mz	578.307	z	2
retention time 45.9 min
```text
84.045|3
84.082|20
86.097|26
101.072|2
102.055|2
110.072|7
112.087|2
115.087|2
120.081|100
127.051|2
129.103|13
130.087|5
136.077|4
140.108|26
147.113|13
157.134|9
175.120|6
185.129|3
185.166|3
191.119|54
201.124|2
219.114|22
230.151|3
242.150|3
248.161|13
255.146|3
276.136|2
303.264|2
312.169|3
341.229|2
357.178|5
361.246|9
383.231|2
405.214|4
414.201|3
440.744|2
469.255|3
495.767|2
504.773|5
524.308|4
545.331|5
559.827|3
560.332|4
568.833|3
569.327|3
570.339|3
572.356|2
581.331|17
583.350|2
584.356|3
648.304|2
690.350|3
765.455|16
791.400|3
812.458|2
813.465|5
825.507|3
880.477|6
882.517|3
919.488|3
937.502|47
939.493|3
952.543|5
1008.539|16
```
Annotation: 120.081 (F immonium) | 191.119 (a2) | 937.502 (y8) | 86.097 (L/I immonium) | 219.114 (b2) | 84.082 (K-NH3 immonium) | 581.331 (y5) | 1008.539 (y9) | 765.455 (y6) | 129.103 (y1-H2O) | 248.161 (y2) | 147.113 (y1) | 361.246 (y3) | 880.477 (y7) | 130.087 (y1-NH3) | 357.178 (internal-GDK(prop)) | 504.773 (y9²⁺) | 405.214 (internal-K(prop)GY) | 136.077 (Y immonium) | 524.308 (y4) | 469.255 (y8²⁺) | 242.150 (internal-K(prop)G) | 414.201 (internal-GDK(prop)G) | 919.488 (y8-H2O) | 230.151 (y2-H2O) | 276.136 (b3) | 383.231 (y6²⁺) | 440.744 (y7²⁺) | 495.767 (y9-H2O²⁺)
Proposed peptide: FAGDK(prop)GYLTK [90%]
Modified residues: propionylation on K5
Monoisotopic mass: 1154.5972 Da
Intensity explained: 76%
Backbone bonds with an ion: 9 of 9
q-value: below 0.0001
Source protein: Protein S100-A10 (S100A10, P60903)
Position in protein: 19-28
Organism: Homo sapiens
Neutral mass: 1154.599 Da

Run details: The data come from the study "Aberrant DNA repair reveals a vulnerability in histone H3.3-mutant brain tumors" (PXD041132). The specimen is from Homo sapiens. Recorded for this sample: strain: U2OS; material: cells (histone gel bands from total extract). The proteins were cleaved with trypsin. Instrument and fragmentation method: Q Exactive HF, HCD.